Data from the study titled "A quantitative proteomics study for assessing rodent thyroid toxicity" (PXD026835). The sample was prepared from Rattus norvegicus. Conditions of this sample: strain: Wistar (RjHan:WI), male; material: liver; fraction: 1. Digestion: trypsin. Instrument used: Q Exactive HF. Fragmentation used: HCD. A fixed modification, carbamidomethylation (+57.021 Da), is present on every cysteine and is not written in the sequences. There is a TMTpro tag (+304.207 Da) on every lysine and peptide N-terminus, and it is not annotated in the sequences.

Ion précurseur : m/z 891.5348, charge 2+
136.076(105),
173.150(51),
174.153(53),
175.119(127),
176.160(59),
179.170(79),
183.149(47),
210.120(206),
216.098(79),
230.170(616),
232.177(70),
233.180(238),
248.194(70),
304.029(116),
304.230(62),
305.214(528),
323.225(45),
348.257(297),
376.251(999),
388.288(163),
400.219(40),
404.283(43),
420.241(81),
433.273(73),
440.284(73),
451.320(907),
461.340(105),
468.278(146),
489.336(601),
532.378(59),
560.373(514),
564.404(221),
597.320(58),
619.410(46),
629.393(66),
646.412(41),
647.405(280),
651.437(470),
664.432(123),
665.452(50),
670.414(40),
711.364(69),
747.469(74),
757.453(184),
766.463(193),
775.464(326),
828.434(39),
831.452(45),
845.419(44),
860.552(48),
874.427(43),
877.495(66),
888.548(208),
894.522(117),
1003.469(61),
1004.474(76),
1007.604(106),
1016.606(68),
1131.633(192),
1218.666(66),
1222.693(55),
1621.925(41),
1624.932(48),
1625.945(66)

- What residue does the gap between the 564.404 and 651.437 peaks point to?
  The step is 87.033; serine (S) has residue mass 87.032 and matches it.

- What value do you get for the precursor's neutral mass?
  (m/z − 1.00728) × 2 = 1781.055 Da.

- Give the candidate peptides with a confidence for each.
  ALASQLQDSLK
Match probability: 0.99

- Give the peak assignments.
  y1 at 451.320 | y2 at 564.404 | y3 at 651.437 | y4 at 766.463 | y5 at 894.522 | y6 at 1007.604 | y8 at 1222.693 | b1 at 376.251 | b2 at 489.336 | b3 at 560.373 | b4 at 647.405 | b5 at 775.464 | b6 at 888.548 | b7 at 1016.606 | b8 at 1131.633 | b9 at 1218.666 | y5-NH3 at 877.495 | b4-H2O at 629.393 | b5-H2O at 757.453 | a1 at 348.257 | a2 at 461.340 | a3 at 532.378 | a4 at 619.410 | a5 at 747.469 | a6 at 860.552 | int(SQ) at 216.098 | int(LASQ) at 400.219 | whole tag at 305.214

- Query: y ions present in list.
  y1, y2, y3, y4, y5, y6 and y8.

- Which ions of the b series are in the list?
  b1, b2, b3, b4, b5, b6, b7, b8 and b9.

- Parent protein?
  Vinculin (Vcl, P85972), residues 571 to 581.

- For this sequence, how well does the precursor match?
  Compared with the calculated m/z (891.5345), the error amounts to +0.4 ppm.